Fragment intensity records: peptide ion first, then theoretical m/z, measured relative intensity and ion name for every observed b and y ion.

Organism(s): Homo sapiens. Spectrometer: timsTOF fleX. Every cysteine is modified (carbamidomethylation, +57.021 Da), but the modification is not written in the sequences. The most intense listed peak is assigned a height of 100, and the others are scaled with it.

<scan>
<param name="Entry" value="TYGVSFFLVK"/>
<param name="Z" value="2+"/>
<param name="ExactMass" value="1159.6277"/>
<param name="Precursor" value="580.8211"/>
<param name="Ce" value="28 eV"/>
<mz_values>322.140 359.265 421.208 506.334 508.240 653.402 740.434 839.503 896.524 915.461 1059.587</mz_values>
<intensity_values>34 26 31 27 20 45 70 39 100 18 5</intensity_values>
<annotation>"b3" "y3" "b4" "y4" "b5" "y5" "y6" "y7" "y8" "b8" "y9"</annotation>
</scan>

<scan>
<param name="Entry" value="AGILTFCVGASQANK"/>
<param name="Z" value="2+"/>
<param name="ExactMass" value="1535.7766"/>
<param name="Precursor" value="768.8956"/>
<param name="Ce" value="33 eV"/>
<mz_values>355.234 456.282 460.251 547.283 603.350 618.321 675.342 763.381 774.410 862.449 919.471 934.441 990.508 1077.540 1081.510 1182.557 1276.635 1295.641 1390.678</mz_values>
<intensity_values>47 59 64 65 28 47 100 15 49 7 39 34 7 17 37 61 8 28 28</intensity_values>
<annotation>"b4" "b5" "y4" "y5" "b6" "y6" "y7" "b7" "y8" "b8" "b9" "y9" "b10" "b11" "y10" "y11" "b13" "y12" "b14"</annotation>
</scan>

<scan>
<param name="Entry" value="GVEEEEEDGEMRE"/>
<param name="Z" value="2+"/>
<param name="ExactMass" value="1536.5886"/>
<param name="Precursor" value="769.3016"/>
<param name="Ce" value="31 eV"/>
<mz_values>415.182 435.202 544.225 564.245 621.266 673.268 736.293 802.310 865.336 917.337 974.359 994.378 1103.401 1123.421 1252.463 1381.506</mz_values>
<intensity_values>81 100 12 23 53 39 61 48 83 64 59 74 63 37 88 25</intensity_values>
<annotation>"b4" "y3" "b5" "y4" "y5" "b6" "y6" "b7" "y7" "b8" "b9" "y8" "b10" "y9" "y10" "y11"</annotation>
</scan>

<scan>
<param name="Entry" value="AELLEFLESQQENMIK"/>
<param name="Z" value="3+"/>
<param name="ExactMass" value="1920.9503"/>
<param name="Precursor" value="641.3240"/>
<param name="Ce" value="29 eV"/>
<mz_values>553.761 556.298 610.303 634.323 762.381 890.440 977.472 1032.525 1106.515</mz_values>
<intensity_values>100 35 85 82 54 58 21 49 43</intensity_values>
<annotation>"y9²⁺" "b5" "y10²⁺" "y5" "y6" "y7" "y8" "b9" "y9"</annotation>
</scan>

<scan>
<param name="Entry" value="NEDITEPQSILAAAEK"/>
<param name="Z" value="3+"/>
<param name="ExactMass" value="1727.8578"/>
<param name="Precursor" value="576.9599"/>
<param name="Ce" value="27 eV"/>
<mz_values>347.193 359.120 418.230 472.204 489.267 514.293 573.251 578.814 602.351 702.294 715.435 802.467 930.525 1014.437 1027.578 1127.521 1257.668</mz_values>
<intensity_values>41 41 39 42 54 77 56 44 100 36 36 53 24 37 61 31 30</intensity_values>
<annotation>"y3" "b3" "y4" "b4" "y5" "y10²⁺" "b5" "y11²⁺" "y6" "b6" "y7" "y8" "y9" "b9" "y10" "b10" "y12"</annotation>
</scan>

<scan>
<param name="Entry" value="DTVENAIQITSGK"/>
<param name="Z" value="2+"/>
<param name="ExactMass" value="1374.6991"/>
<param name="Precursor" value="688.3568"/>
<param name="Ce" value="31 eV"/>
<mz_values>392.214 445.193 505.298 559.236 630.273 633.357 743.357 746.441 817.478 871.416 931.521 984.500 1060.563 1085.547 1159.632</mz_values>
<intensity_values>20 82 21 100 36 52 32 51 36 48 95 20 69 10 92</intensity_values>
<annotation>"y4" "b4" "y5" "b5" "b6" "y6" "b7" "y7" "y8" "b8" "y9" "b9" "y10" "b10" "y11"</annotation>
</scan>